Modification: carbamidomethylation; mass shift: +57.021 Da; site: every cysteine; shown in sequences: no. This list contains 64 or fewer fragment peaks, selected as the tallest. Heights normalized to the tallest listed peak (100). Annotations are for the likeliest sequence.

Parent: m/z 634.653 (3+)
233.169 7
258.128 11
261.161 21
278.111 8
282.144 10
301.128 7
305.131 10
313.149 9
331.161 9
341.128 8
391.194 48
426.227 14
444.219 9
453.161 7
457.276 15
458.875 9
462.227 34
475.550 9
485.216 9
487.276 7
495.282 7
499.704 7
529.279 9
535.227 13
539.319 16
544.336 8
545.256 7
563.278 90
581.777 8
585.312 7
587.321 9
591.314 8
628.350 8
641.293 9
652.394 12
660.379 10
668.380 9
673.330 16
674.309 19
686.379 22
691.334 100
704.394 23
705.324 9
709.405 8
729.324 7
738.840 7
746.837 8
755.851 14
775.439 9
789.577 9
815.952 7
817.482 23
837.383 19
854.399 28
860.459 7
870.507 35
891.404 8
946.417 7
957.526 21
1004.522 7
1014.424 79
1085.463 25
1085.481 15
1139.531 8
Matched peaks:
391.194	y3 +SER
462.227	y4 +A
563.278	y5 +T
282.144	y5++
691.334	y6 +Q
854.399	y7 +Y
1014.424	y8 +C
1085.463	y9 +A
261.161	b2 +FL
704.394	b6
817.482	b7 +I
444.219	y4-H2O
673.330	y6-H2O
674.309	y6-NH3
837.383	y7-NH3
641.293	y11-H2O++
705.324	y12-H2O++
755.851	y13-H2O++
457.276	b4-H2O
686.379	b6-H2O
870.507	b8-H2O
233.169	a2
313.149	TQT-H2O internal
331.161	TQT internal
Putative peptide: FLITQTIACYQTASER
Reliability: 99%
Modifications: only the fixed ones
Chemical formula: C83H132N22O27S
Calculated monoisotopic mass: 1900.9353 Da
Bond coverage: 9 of 15
Protein: Phosphoglycerol transferase MdoB (SAMN05444388_1256, A0A1M6Y1X4)
Residues: 630-645
Organism: Flavobacterium johnsoniae
Observed mass: 1900.937 Da
Order taken from the database: F1-L2, I3-T6, S14-R16

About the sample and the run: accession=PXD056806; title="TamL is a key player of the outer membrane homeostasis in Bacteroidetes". Species sampled: Flavobacterium johnsoniae. The sample: medium: CYE medium. Proteins were proteolysed with trypsin. Instrument | timsTOF Pro.